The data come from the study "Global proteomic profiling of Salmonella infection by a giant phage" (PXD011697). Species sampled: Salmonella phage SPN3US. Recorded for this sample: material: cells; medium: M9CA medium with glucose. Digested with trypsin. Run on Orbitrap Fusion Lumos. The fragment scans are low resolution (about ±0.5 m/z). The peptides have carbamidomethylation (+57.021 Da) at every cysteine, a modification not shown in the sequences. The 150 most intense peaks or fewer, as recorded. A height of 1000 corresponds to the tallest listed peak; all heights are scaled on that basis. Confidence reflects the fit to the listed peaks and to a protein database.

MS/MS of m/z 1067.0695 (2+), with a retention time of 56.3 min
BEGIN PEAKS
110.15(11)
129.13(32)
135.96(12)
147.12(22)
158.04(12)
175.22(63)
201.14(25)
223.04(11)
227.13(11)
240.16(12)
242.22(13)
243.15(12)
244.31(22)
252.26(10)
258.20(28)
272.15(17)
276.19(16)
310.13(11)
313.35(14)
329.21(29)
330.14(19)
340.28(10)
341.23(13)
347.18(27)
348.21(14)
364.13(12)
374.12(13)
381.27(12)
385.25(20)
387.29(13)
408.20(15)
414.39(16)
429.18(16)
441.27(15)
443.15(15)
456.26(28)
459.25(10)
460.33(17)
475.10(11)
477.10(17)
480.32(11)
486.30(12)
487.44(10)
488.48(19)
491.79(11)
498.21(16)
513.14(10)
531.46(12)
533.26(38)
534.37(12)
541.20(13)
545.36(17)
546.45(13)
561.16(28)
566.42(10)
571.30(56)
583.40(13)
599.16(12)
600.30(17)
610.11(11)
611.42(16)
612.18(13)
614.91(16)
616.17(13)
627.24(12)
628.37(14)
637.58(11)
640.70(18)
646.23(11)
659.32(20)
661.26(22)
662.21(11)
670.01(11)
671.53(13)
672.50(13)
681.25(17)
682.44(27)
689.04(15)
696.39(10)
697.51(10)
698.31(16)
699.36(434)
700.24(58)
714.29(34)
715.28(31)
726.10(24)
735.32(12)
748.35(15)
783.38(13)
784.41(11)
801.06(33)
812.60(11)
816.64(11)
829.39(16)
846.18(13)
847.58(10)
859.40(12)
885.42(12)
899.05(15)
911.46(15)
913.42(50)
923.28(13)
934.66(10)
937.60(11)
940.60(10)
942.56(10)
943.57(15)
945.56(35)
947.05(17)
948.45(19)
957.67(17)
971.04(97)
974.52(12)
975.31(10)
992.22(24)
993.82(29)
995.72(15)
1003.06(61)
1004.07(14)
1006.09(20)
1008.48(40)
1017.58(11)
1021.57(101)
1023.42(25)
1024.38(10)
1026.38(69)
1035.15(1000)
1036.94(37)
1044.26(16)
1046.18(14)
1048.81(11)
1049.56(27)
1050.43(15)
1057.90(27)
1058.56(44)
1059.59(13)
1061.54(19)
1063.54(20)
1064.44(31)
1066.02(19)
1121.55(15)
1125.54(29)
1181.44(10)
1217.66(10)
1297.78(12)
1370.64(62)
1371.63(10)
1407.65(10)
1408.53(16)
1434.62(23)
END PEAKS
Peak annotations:
  699.36 y6
  700.24 y6 isotope
  1008.48 y9
  533.26 b5
  801.06 y14++
  129.13 y1-H2O
  1125.54 b10
  329.21 b3-H2O
  347.18 b3
  682.44 y6-NH3
  201.14 b2-H2O
  1434.62 b13
  661.26 a6
  147.12 y1
  244.31 y2
  534.37 b5 isotope
Sequence: M[Oxidation]AQGERPLILPPDAPMRPK
Assignment confidence: 99%
Molecular formula: C93H157N27O26S2
Calculated mass: 2132.1235 Da
Explained intensity: 20%
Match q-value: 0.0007
Observed mass: 2132.124 Da